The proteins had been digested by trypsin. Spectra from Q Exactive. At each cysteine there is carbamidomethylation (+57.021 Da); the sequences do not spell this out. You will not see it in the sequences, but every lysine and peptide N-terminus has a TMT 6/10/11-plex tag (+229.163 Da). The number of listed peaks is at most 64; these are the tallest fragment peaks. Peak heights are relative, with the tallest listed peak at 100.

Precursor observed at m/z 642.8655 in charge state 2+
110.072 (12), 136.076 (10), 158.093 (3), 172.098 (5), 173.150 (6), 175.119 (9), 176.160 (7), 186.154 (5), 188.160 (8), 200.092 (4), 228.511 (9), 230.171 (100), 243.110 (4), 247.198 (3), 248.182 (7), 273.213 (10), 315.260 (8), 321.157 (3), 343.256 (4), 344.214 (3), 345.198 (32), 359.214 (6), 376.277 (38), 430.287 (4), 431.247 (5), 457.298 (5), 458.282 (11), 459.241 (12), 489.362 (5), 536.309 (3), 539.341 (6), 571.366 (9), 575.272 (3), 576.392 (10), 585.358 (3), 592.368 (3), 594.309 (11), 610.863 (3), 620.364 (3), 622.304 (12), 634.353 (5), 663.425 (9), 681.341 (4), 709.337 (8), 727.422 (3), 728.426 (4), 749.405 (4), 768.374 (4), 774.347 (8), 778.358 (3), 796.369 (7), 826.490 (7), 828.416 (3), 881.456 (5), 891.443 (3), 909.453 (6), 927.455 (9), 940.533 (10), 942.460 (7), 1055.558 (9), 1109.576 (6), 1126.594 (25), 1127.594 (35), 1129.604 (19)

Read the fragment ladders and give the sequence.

The precursor m/z of 642.8655 at charge 2+ translates to a neutral mass of 1283.716 Da.

The y ions, taken from the C-terminus, build up from water plus a proton (19.018):
y1 376.277: +357.259 = K(+229.16)
y2 489.362: +113.085 = L/I
y3 576.392: +87.030 = S
y4 663.425: +87.033 = S
y5 826.490: +163.065 = Y
y6 940.533: +114.043 = N
Delta (MH+ - last y): 344.19 = D with the terminal +229.16

Reading from the N-terminal end, the b series starts at a proton (1.007):
b1 345.198: +344.191 = D with the terminal +229.16
b2 459.241: +114.043 = N
b3 622.304: +163.063 = Y
b4 709.337: +87.033 = S
b5 796.369: +87.032 = S
b6 909.453: +113.084 = L/I
From the last b ion up to MH+ less water: 357.26 = K(+229.16)

Assigned peptide DNYSSLK, theoretical mass 1283.713 Da. These steps cannot tell L from I.

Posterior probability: 99%
Ions assigned: y1 (376.277) | y2 (489.362) | y3 (576.392) | y4 (663.425) | y5 (826.490) | y6 (940.533) | b1 (345.198) | b2 (459.241) | b3 (622.304) | b4 (709.337) | b5 (796.369) | b6 (909.453) | b5-H2O (778.358) | b6-H2O (891.443) | a2 (431.247) | a3 (594.309) | a4 (681.341) | a5 (768.374) | a6 (881.456) | parent-NH3++ (634.353) | imm(Y) (136.076) | intact tag (230.171)